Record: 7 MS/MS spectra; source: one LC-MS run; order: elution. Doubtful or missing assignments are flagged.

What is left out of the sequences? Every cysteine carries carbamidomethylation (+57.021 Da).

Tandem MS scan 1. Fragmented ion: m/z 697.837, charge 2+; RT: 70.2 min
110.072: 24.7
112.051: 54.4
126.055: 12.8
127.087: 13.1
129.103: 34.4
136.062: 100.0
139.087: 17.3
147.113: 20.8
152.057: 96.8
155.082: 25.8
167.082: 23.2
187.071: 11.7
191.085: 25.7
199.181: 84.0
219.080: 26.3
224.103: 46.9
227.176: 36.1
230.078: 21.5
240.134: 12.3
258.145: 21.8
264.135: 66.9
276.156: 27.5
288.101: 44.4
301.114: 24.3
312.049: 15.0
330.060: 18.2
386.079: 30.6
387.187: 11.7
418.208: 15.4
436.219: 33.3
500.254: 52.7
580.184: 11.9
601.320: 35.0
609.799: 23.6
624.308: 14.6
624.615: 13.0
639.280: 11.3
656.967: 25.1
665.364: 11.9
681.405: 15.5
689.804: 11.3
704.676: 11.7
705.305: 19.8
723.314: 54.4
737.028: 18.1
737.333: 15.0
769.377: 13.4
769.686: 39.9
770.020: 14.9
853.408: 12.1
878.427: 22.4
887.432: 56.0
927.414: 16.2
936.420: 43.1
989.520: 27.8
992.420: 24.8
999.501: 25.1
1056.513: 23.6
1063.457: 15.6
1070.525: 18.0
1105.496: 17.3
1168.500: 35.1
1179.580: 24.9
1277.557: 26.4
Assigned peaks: {"y11": 1168.500, "b2": 227.176, "b9": 989.520, "b11 2+": 609.799, "y11-H3PO4": 1070.525, "b7-H3PO4": 681.405, "a2": 199.181}
Shortlist:
1. LLGGTRT[+79.9663]PINDAS (confidence 0.80)
2. LLGGT[+79.9663]RTPINDAS (confidence 0.05)

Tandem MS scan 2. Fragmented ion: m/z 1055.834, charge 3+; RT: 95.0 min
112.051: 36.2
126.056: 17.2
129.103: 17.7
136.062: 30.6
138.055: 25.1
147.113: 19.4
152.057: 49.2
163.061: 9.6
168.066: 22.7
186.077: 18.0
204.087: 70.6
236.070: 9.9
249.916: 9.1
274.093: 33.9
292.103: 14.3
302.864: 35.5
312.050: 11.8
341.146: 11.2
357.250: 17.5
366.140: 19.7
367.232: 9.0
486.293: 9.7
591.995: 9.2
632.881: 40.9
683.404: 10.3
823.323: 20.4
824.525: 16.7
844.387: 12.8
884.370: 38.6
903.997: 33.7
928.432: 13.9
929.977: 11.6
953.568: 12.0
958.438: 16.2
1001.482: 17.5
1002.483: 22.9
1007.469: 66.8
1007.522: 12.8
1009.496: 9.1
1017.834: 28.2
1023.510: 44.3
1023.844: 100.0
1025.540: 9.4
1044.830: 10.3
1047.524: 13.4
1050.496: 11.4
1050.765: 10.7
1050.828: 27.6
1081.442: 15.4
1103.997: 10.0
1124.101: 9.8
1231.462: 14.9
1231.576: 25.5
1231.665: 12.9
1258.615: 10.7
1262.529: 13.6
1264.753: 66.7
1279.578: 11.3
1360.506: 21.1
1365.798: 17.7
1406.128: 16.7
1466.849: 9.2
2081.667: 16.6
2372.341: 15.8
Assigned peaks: {"y1": 147.113, "y3": 357.250, "y7": 824.525, "y8": 953.568, "y11": 1264.753, "y11 2+": 632.881, "y12": 1365.798, "y12 2+": 683.404, "y13": 1466.849, "y16 2+": 903.997, "y18 2+": 1025.540, "y1-H2O": 129.103, "b19-H3PO4 2+": 1007.469, "int. NEP": 341.146}
Shortlist:
1. VTNHEDGS[+79.9663]PVNEPNETTPLTEPEKLPLK (confidence 0.75)
2. VT[+79.9663]NHEDGSPVNEPNETTPLTEPEKLPLK (confidence 0.10)

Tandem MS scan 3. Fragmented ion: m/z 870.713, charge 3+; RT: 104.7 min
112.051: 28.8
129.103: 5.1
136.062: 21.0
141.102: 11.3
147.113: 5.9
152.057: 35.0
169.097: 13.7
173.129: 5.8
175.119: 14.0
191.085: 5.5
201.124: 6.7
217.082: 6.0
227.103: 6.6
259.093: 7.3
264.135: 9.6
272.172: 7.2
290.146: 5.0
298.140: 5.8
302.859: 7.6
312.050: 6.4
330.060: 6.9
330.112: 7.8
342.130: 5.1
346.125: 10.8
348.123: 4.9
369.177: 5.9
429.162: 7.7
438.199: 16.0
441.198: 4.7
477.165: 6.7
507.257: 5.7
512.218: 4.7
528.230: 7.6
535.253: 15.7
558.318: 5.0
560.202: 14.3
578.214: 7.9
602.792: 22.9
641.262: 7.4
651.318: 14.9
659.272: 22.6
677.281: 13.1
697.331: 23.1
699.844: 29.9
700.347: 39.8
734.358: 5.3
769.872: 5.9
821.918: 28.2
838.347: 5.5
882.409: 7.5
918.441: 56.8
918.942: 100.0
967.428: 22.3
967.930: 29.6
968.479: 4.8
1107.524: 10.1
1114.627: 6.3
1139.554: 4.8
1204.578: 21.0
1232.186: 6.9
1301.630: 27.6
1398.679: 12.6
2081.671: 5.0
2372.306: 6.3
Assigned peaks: {"y1": 175.119, "y2": 290.146, "y5": 697.331, "y7": 882.409, "y9": 1107.524, "y10": 1204.578, "y10 2+": 602.792, "y11": 1301.630, "y11 2+": 651.318, "y12": 1398.679, "y12 2+": 699.844, "y17 2+": 967.428, "b3": 348.123, "b4": 477.165, "b5": 578.214, "b6": 677.281, "y13-H3PO4 2+": 734.358, "y14-H3PO4 2+": 769.872, "y17-H3PO4 2+": 918.441, "b3-H2O": 330.112, "b5-H2O": 560.202, "b6-H2O": 659.272, "a2": 191.085, "int. TV-CO": 173.129, "int. TV": 201.124, "int. SE": 217.082, "int. PE": 227.103, "int. EE": 259.093, "int. PEA": 298.140, "int. SEE": 346.125, "int. PEAA": 369.177, "y12 2+ iso1": 700.347, "y17-H3PO4 2+ iso1": 918.942, "y17 2+ iso1": 967.930}
Shortlist:
1. MSEETVPEAAS[+79.9663]PPPPQGQPYFDR (confidence 0.99)
Mods: phosphorylation on S11; Molecular formula: C111H165N28O41PS

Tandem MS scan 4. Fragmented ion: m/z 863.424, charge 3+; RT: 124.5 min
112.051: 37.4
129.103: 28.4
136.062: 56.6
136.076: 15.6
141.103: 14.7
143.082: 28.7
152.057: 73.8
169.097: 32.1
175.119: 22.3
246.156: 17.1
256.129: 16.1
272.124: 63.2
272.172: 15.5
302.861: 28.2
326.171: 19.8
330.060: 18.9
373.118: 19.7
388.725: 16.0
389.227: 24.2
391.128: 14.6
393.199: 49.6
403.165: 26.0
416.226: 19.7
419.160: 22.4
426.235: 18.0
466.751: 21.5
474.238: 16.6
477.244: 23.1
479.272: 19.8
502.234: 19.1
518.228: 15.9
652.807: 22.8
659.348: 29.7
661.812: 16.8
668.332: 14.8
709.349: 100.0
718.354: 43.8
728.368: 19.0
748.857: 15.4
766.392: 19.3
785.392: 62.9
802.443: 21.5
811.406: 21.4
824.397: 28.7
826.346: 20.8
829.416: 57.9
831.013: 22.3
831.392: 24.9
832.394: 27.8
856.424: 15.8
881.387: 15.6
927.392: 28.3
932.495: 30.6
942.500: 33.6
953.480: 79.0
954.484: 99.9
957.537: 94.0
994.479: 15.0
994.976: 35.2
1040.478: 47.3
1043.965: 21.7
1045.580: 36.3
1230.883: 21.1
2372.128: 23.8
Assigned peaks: {"y1": 175.119, "y2": 246.156, "y6": 659.348, "y7": 826.346, "y8": 927.392, "y9": 1040.478, "b4": 426.235, "b8": 932.495, "b8 2+": 466.751, "b9": 1045.580, "b12 2+": 718.354, "y7-H3PO4": 728.368, "y8-H3PO4": 829.416, "y9-H3PO4": 942.500, "b12-H2O 2+": 709.349, "int. CET-H2O": 373.118, "int. CET": 391.128, "int. ICE": 403.165}
Shortlist:
1. IPQSHIQQICETILTS[+79.9663]GENLAR (confidence 0.90)
Mods: phosphorylation on S16; Molecular formula: C106H179N32O39PS

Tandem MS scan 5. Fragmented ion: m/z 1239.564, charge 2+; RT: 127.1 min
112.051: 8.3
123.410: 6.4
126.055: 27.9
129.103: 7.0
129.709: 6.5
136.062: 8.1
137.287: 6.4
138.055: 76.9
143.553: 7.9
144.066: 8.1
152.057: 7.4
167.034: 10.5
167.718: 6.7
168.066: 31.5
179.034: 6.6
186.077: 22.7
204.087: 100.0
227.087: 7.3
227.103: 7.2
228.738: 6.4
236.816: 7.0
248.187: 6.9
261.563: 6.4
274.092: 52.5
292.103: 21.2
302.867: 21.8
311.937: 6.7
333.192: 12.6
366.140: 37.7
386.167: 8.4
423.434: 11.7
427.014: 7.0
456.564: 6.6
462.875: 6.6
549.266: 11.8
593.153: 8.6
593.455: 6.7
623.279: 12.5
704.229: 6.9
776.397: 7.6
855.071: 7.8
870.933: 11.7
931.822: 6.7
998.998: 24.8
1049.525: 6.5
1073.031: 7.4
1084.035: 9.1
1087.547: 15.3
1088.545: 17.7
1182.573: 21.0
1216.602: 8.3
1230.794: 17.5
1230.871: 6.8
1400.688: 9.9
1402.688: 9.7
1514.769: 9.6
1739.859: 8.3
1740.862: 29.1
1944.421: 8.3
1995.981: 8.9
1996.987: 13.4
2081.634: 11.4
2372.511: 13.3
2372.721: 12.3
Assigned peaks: {"y2": 333.192, "y4": 549.266, "y6": 776.397, "y9": 1087.547, "y12": 1400.688, "y15": 1739.859, "y1-H2O": 129.103, "b4-H3PO4": 386.167, "y9 iso1": 1088.545}
Shortlist:
1. QSST[+79.9663]PSAPELGQQPDVNISEWK (confidence 0.50)
2. QSSTPS[+79.9663]APELGQQPDVNISEWK (confidence 0.20)
3. QSS[+79.9663]TPSAPELGQQPDVNISEWK (confidence 0.15)

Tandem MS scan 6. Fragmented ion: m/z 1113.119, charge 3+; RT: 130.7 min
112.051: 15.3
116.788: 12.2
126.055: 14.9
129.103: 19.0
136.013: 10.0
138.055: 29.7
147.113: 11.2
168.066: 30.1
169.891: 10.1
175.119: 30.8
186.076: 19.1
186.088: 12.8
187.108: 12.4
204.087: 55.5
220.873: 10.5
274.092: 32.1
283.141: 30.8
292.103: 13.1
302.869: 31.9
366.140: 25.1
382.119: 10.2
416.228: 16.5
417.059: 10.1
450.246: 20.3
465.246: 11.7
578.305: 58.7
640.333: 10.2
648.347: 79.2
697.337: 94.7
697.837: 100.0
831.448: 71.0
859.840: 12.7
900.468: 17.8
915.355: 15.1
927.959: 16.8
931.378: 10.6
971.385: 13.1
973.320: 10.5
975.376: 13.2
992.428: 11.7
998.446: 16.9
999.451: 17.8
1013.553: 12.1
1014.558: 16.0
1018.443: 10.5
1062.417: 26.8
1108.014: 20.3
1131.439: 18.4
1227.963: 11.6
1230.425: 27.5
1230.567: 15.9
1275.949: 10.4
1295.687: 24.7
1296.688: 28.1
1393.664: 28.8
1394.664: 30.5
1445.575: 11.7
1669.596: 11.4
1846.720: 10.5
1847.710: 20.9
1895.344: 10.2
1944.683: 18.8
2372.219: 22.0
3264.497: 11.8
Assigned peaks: {"y1": 175.119, "y3": 450.246, "y4": 578.305, "y7": 831.448, "y7 2+": 416.228, "y8": 998.446, "y12": 1393.664, "y12 2+": 697.337, "b8": 915.355, "b9": 1062.417, "b17": 1944.683, "y8-H3PO4": 900.468, "y9-H3PO4": 1013.553, "y12-H3PO4": 1295.687, "y12-H3PO4 2+": 648.347, "b10-H3PO4": 1131.439, "b17-H3PO4": 1846.720, "int. PGQ": 283.141, "y12 2+ iso1": 697.837, "y8 iso1": 999.451, "y12-H3PO4 iso1": 1296.688, "y12 iso1": 1394.664, "b17-H3PO4 iso1": 1847.710}
Shortlist:
1. DPPQECSTFS[+79.9663]PTDSGEEPGQLS[+79.9663]PGVQFQR (confidence 0.60)
2. DPPQECSTFSPTDS[+79.9663]GEEPGQLS[+79.9663]PGVQFQR (confidence 0.20)
3. DPPQECSTFSPT[+79.9663]DSGEEPGQLS[+79.9663]PGVQFQR (confidence 0.10)

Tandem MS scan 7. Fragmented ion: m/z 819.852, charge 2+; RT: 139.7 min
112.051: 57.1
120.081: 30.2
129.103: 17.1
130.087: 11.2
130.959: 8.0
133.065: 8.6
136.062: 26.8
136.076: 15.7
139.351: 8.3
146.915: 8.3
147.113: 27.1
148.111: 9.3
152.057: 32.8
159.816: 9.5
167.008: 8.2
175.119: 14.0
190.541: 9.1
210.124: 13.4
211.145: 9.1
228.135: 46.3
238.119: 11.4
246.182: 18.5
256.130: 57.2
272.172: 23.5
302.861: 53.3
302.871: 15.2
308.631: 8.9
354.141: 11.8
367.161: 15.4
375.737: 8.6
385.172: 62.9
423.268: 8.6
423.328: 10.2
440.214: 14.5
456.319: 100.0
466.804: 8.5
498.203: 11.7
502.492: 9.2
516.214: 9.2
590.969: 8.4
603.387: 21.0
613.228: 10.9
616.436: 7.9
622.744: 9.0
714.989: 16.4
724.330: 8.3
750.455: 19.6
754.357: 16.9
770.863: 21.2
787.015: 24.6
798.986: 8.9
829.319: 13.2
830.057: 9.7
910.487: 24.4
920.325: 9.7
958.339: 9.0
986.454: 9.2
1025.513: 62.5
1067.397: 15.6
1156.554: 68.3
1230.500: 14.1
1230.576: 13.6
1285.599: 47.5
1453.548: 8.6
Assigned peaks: {"y1": 147.113, "y2": 246.182, "y4": 456.319, "y5": 603.387, "y6": 750.455, "y7": 910.487, "y8": 1025.513, "y9": 1156.554, "y10": 1285.599, "y1-H2O": 129.103, "y1-NH3": 130.087, "b3-H3PO4": 256.130, "b4-H3PO4": 385.172, "b5-H3PO4": 516.214, "p-H3PO4 2+": 770.863, "int. PL": 211.145, "immonium F": 120.081}
Shortlist:
1. S[+79.9663]SVEMDCFFPLVK (confidence 0.55)
2. SS[+79.9663]VEMDCFFPLVK (confidence 0.40)

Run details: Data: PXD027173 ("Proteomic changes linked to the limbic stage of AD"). organism=Homo sapiens. Postmortem brain regions affected in the limbic stage of Alzheimer's disease (Braak III-IV) were compared with control brains by global proteomics, acetylation stoichiometry and phosphoproteomics. The regions are total hippocampus, CA1, entorhinal cortex and perirhinal cortex. Only 7 runs are deposited here, all from Alzheimer's disease tissue, mostly phosphoproteome runs. Experimental condition: material: brain tissue, entorhinal cortex; clinical group: Alzheimer's disease (Braak stage III-IV); extract: Fe(III)-IMAC phosphopeptide enrichment. Proteins were cut into peptides with trypsin. Precursors were fragmented using HCD; instrument: Q Exactive HF.